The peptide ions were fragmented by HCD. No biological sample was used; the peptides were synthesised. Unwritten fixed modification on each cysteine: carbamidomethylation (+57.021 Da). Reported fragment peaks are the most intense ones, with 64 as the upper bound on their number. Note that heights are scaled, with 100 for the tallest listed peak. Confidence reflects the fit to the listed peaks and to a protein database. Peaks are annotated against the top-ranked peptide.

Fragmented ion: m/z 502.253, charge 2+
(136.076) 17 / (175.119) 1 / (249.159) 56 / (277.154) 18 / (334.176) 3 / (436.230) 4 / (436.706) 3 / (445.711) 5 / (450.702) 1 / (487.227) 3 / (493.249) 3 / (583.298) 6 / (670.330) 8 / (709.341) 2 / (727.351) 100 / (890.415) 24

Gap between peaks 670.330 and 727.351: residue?
Delta = 57.021; match: glycine (G) (residue mass 57.021).

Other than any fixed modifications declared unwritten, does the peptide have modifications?
No, none to report.

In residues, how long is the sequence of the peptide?
The peptide has 8 residues.

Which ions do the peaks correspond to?
175.119 (y1 +R); 436.230 (y3 +NF); 583.298 (y4 +F); 670.330 (y5 +S); 727.351 (y6 +G); 890.415 (y7 +Y); 445.711 (y7 2+); 277.154 (b2 +LY); 334.176 (b3 +G); 709.341 (y6-H2O); 436.706 (y7-H2O 2+); 249.159 (a2); 493.249 (prec-H2O 2+); 136.076 (imm(Y))

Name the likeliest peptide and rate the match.
LYGSFNFR
Reliability: 99%

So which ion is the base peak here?
You are looking at y6 at m/z 727.351, which corresponds to the last 6 residues (GSFNFR), charge 1+.

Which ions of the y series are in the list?
y1, y3, y4, y5, y6 and y7.

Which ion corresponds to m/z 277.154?
m/z 277.154 is due to b2, that is, the first 2 residues (LY), charge 1+.